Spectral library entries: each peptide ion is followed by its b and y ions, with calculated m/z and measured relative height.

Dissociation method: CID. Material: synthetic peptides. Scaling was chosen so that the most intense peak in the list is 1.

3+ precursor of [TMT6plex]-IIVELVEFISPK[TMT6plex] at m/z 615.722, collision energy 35
237.168 ... 0.020 = y2 2+
337.226 ... 0.020 = y4 2+
343.254 ... 0.051 = b1
376.276 ... 0.255 = y1
410.760 ... 0.031 = y5 2+
456.338 ... 0.051 = b2
473.328 ... 1.000 = y2
475.281 ... 0.092 = y6 2+
524.816 ... 0.102 = y7 2+
555.407 ... 0.082 = b3
560.361 ... 0.867 = y3
581.358 ... 0.031 = y8 2+
645.879 ... 0.010 = y9 2+
673.445 ... 0.184 = y4
684.449 ... 0.020 = b4
751.955 ... 0.010 = y11 2+
797.533 ... 0.041 = b5
820.513 ... 0.051 = y5
896.602 ... 0.051 = b6
949.556 ... 0.020 = y6
1025.644 ... 0.112 = b7
1172.713 ... 0.031 = b8

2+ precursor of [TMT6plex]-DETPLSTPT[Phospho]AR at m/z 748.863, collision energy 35
246.156 ... 0.550 = y2
313.139 ... 0.150 = y5 2+
345.197 ... 0.520 = b1
427.170 ... 0.290 = y3
461.723 ... 0.050 = y8 2+
474.240 ... 0.670 = b2
512.247 ... 0.040 = y9 2+
524.223 ... 0.300 = y4
575.287 ... 0.850 = b3
576.768 ... 0.270 = y10 2+
625.271 ... 0.300 = y5
672.340 ... 0.080 = b4
712.303 ... 0.490 = y6
785.424 ... 0.490 = b5
825.387 ... 0.170 = y7
872.456 ... 0.500 = b6
922.439 ... 0.480 = y8
973.504 ... 1.000 = b7
1023.487 ... 0.300 = y9
1070.557 ... 0.060 = b8
1152.530 ... 0.130 = y10
1251.571 ... 0.120 = b9
1322.608 ... 0.330 = b10

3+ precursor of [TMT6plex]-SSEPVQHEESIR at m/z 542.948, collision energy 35
175.119 ... 0.042 = y1
252.642 ... 0.004 = y4 2+
288.203 ... 0.012 = y2
317.202 ... 0.008 = b1
375.235 ... 0.081 = y3
385.693 ... 0.247 = y6 2+
404.234 ... 0.023 = b2
449.723 ... 0.031 = y7 2+
497.761 ... 0.135 = b7 2+
499.257 ... 0.096 = y8 2+
504.278 ... 0.239 = y4
533.277 ... 1.000 = b3
547.783 ... 0.004 = y9 2+
562.283 ... 0.154 = b8 2+
612.304 ... 0.015 = y10 2+
626.804 ... 0.096 = b9 2+
630.330 ... 0.062 = b4
633.320 ... 0.297 = y5
655.820 ... 0.039 = y11 2+
670.320 ... 0.050 = b10 2+
726.862 ... 0.066 = b11 2+
729.398 ... 0.228 = b5
770.379 ... 0.386 = y6
857.457 ... 0.185 = b6
898.438 ... 0.131 = y7
997.506 ... 0.012 = y8
1094.559 ... 0.004 = y9

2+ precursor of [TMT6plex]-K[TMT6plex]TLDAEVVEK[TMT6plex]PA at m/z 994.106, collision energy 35
544.366 ... 0.080 = y3
558.837 ... 0.020 = b6 2+
587.428 ... 0.090 = b1
608.371 ... 0.020 = b7 2+
657.905 ... 0.030 = b8 2+
673.408 ... 0.070 = y4
688.476 ... 0.030 = b2
722.427 ... 0.040 = b9 2+
772.477 ... 0.050 = y5
801.560 ... 0.030 = b3
871.545 ... 0.060 = y6
901.056 ... 1.000 = b10 2+
916.587 ... 0.630 = b4
949.582 ... 0.120 = b11 2+
1000.588 ... 0.020 = y7
1071.625 ... 0.250 = y8
1116.667 ... 0.100 = b6
1186.652 ... 0.040 = y9
1215.735 ... 0.110 = b7
1299.736 ... 0.020 = y10
1314.803 ... 0.130 = b8
1400.783 ... 0.070 = y11
1443.846 ... 0.180 = b9

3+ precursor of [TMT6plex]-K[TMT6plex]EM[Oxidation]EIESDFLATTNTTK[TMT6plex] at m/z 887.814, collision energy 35
358.739 ... 0.035 = b2 2+
376.276 ... 0.188 = y1
447.758 ... 0.012 = y6 2+
477.323 ... 0.141 = y2
496.778 ... 0.024 = b4 2+
539.819 ... 0.047 = y8 2+
553.320 ... 0.047 = b5 2+
578.371 ... 0.129 = y3
587.428 ... 0.047 = b1
613.353 ... 0.024 = y9 2+
617.841 ... 0.118 = b6 2+
661.357 ... 0.035 = b7 2+
692.414 ... 0.294 = y4
714.383 ... 0.012 = y11 2+
716.471 ... 0.024 = b2
718.871 ... 0.518 = b8 2+
778.904 ... 0.047 = y12 2+
792.405 ... 0.494 = b9 2+
793.462 ... 0.400 = y5
835.446 ... 0.094 = y13 2+
848.947 ... 1.000 = b10 2+
863.506 ... 0.035 = b3
894.509 ... 0.165 = y6
899.967 ... 0.024 = y14 2+
934.989 ... 0.224 = b12 2+
965.547 ... 0.282 = y7
973.485 ... 0.024 = y15 2+
985.513 ... 0.082 = b13 2+
992.549 ... 0.012 = b4
1038.006 ... 0.012 = y16 2+
1042.535 ... 0.165 = b14 2+
1078.631 ... 0.106 = y8
1093.059 ... 0.129 = b15 2+
1105.633 ... 0.024 = b5
1143.582 ... 0.118 = b16 2+
1225.699 ... 0.094 = y9
1234.675 ... 0.024 = b6
1340.726 ... 0.012 = y10
1427.758 ... 0.012 = y11
1436.734 ... 0.024 = b8
1583.803 ... 0.024 = b9
1767.924 ... 0.012 = b11